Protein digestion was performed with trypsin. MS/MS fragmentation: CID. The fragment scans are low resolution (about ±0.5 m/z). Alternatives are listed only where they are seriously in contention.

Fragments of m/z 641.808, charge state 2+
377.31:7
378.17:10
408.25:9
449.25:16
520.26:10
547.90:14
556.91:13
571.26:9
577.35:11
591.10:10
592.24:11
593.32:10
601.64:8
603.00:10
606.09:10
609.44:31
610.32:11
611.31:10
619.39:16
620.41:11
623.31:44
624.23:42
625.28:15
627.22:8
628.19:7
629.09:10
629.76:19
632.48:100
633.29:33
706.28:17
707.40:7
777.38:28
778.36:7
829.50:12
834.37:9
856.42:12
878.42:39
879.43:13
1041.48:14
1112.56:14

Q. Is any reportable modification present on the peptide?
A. Yes, it bears carbamidomethylation on C12.

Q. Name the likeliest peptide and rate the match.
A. VAAYTADAAAAC(+57.02)K (confidence 0.99)

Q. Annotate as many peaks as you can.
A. a4+ = 377.31 | y3+ = 378.17 | y4+ = 449.25 | y5+ = 520.26 | y11-H2O++ = 547.90 | y11++ = 556.91 | b6+ = 577.35 | y12++ = 592.24 | parent-H2O++ = 632.48 | y7+ = 706.28 | y7+ isotope = 707.40 | y8+ = 777.38 | y8+ isotope = 778.36 | b9+ = 834.37 | y9+ = 878.42 | y9+ isotope = 879.43 | y10+ = 1041.48 | y11+ = 1112.56

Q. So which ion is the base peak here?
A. The peak at m/z 632.48 comes from parent-H2O++, that is, the whole peptide after loss of water.

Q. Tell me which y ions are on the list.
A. y3, y4, y5, y7, y8, y9, y10, y11 and y12.

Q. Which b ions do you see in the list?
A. b6 and b9.